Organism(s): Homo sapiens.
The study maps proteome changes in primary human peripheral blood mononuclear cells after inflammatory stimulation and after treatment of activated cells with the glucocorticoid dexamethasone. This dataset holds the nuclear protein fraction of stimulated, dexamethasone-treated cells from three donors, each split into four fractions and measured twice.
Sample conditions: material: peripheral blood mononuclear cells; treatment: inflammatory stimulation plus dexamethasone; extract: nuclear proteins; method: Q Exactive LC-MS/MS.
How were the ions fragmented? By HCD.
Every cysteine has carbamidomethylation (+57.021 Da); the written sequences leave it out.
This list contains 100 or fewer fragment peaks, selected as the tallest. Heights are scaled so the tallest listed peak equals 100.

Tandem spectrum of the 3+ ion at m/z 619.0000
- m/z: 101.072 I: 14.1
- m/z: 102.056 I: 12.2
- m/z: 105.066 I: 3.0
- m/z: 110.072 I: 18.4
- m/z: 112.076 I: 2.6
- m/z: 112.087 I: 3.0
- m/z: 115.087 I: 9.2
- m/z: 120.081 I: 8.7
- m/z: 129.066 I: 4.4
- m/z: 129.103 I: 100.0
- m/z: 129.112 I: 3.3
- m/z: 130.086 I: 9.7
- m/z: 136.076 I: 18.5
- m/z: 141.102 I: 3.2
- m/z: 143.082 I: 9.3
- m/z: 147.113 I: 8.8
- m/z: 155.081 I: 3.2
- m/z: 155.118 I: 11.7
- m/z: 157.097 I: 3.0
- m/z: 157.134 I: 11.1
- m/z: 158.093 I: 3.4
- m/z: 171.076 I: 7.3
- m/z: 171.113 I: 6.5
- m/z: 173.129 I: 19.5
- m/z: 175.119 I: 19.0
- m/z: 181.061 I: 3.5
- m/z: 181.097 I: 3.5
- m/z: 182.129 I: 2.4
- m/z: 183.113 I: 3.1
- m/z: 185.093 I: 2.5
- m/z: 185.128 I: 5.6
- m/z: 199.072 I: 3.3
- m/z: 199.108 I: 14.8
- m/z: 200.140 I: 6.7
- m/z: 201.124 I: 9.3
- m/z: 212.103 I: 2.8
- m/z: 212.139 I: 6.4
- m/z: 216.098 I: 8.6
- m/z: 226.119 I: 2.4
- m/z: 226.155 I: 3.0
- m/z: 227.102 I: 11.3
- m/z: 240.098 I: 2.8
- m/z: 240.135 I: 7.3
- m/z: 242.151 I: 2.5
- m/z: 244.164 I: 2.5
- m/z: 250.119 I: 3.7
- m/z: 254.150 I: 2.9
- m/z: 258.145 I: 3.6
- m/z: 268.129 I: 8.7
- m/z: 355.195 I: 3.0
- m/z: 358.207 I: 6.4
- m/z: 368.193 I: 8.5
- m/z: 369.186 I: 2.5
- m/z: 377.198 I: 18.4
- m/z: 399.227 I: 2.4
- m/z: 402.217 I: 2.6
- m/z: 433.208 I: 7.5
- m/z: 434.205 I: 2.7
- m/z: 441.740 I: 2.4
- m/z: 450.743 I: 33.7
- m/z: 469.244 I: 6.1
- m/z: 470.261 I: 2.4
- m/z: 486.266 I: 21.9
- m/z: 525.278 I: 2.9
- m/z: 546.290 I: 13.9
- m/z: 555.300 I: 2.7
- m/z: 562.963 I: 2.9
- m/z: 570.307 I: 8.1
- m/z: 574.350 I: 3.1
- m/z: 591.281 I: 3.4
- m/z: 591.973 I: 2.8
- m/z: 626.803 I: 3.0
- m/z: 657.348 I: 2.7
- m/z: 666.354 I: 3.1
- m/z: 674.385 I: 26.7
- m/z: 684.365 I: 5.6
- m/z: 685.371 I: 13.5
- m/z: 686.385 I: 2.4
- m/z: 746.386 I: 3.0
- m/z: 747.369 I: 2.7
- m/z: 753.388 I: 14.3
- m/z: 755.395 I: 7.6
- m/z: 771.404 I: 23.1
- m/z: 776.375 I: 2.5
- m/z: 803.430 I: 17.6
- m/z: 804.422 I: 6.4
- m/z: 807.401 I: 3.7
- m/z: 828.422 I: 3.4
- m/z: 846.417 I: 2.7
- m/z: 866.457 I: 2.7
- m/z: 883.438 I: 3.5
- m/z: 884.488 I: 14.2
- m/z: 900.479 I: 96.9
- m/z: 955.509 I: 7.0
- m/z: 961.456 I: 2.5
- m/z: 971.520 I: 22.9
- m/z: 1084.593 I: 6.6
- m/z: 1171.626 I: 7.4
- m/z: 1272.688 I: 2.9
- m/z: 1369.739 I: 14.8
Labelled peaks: 433.208 [y3 +REE] | 546.290 [y4 +L] | 674.385 [y5 +K] | 803.430 [y6 +E] | 402.217 [y6²⁺] | 900.479 [y7 +P] | 450.743 [y7²⁺] | 971.520 [y8 +A] | 1084.593 [y9 +L] | 1171.626 [y10 +S] | 1272.688 [y11 +T] | 1369.739 [y12 +P] | 685.371 [y12²⁺] | 828.422 [y15²⁺ +ASQ] | 200.140 [b2 +KA] | 358.207 [b4 +AS] | 486.266 [b5 +Q] | 684.365 [b7 +PT] | 771.404 [b8 +S] | 884.488 [b9 +L] | 955.509 [b10 +A] | 657.348 [y5-NH3] | 883.438 [y7-NH3] | 441.740 [y7-H2O²⁺] | 182.129 [b2-H2O] | 183.113 [b2-NH3] | 254.150 [b3-NH3] | 469.244 [b5-NH3] | 666.354 [b7-H2O] | 753.388 [b8-H2O] | 377.198 [b8-H2O²⁺] | 866.457 [b9-H2O] | 115.087 [int AA-CO] | 143.082 [int AA] | 157.134 [int LA-CO] | 171.113 [int PT-CO] | 173.129 [int SL-CO] | 181.097 [int PT-H2O] | 185.128 [int LA] | 199.108 [int PT] | 201.124 [int SL] | 216.098 [int SQ] | 226.119 [int QP] | 227.102 [int PE] | 240.135 [int EK-H2O] | 258.145 [int EK] | 355.195 [int PEK] | 399.227 [int PTSL] | 470.261 [int PTSLA] | 101.072 [immonium Q] | 102.056 [immonium E] | 112.087 [immonium R-NH3] | 129.112 [immonium R]
Peptide call: KAASQPTSLAPEKLREE
P(correct): 0.99
Theoretical neutral mass: 1853.9847 Da; Precursor error: -3.5 ppm; Intensity explained: 63%; Bond coverage: 12 of 16; Protein's organism: Homo sapiens; Observed mass: 1853.978 Da